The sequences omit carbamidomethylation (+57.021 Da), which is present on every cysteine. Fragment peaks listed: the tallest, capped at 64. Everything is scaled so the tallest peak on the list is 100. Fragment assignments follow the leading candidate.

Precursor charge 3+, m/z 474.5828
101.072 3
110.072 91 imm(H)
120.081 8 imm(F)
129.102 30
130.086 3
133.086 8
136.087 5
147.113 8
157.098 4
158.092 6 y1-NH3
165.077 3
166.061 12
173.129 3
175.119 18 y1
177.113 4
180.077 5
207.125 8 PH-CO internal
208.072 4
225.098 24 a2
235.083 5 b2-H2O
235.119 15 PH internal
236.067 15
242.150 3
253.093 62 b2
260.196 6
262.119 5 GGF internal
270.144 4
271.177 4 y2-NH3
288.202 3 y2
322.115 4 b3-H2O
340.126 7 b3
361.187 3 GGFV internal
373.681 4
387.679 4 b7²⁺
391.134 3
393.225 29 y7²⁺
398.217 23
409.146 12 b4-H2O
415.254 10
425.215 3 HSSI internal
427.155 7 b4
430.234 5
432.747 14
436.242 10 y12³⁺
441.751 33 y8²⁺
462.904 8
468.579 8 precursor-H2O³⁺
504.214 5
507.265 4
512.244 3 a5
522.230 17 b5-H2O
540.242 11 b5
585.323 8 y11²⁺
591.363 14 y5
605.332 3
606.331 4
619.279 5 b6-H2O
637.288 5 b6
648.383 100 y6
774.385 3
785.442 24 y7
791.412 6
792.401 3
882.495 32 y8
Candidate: DHSSIPHGGFVLR, probability 99%
Mods: none | Elemental formula: C63H96N20O18 | Theoretical neutral mass: 1420.7211 Da | Error: +3.8 ppm | Explained intensity: 73% | Backbone bonds with an ion: 10 of 12 | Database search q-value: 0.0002 | Protein match: Meso-diaminopimelate D-dehydrogenase (ANACAC_02722, B0MGK4) | Position in protein: 243-255 | Species: Anaerostipes caccae

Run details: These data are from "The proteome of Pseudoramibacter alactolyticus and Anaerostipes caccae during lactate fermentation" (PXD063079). Species in the dataset: Anaerostipes caccae and Pseudoramibacter alactolyticus. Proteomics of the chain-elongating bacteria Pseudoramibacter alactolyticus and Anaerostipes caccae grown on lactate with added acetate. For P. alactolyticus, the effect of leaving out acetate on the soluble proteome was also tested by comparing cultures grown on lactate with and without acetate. Experimental condition: material: cells; time: mid-exponential phase. The proteins were cleaved with trypsin. Acquisition: HCD on Q Exactive.